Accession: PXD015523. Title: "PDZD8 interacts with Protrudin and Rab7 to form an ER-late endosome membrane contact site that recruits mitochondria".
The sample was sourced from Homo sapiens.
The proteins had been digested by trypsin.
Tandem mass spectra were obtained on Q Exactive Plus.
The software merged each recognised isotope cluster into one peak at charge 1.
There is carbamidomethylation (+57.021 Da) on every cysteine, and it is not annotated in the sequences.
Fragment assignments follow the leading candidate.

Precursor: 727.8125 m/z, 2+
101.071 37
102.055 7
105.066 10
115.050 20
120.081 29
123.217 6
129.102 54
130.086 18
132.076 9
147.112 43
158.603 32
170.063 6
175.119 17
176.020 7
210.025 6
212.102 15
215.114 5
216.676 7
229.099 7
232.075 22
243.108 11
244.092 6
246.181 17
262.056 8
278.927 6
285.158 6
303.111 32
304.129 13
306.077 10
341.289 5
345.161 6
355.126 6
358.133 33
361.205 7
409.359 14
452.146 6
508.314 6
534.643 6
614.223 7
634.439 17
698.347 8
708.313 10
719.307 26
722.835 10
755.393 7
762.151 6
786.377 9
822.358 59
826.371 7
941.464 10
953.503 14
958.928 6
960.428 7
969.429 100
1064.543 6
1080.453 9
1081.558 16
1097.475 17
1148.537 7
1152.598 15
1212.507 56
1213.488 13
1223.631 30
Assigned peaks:
147.112 → y1
246.181 → y2
361.205 → y3
708.313 → y5
822.358 → y6
969.429 → y7
1097.475 → y8
1212.507 → y9
115.050 → b2
243.108 → b3
358.133 → b4
129.102 → y1-H2O
130.086 → y1-NH3
1080.453 → y8-NH3
215.114 → a3
719.307 → precursor-NH3++
244.092 → int(QD)
101.071 → imm Q
102.055 → imm E
120.081 → imm F
Interpretation: GGQDQFNW(+31.99)EDVK
Chance of being right: 90%
Mods: dioxidation on W8 | Elemental formula: C62H87N17O24 | Error: -0.4 ppm | Share of listed intensity explained: 55% | Cleavages seen: 9 of 11 | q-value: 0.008 | Order not shown by the fragments: W8-E9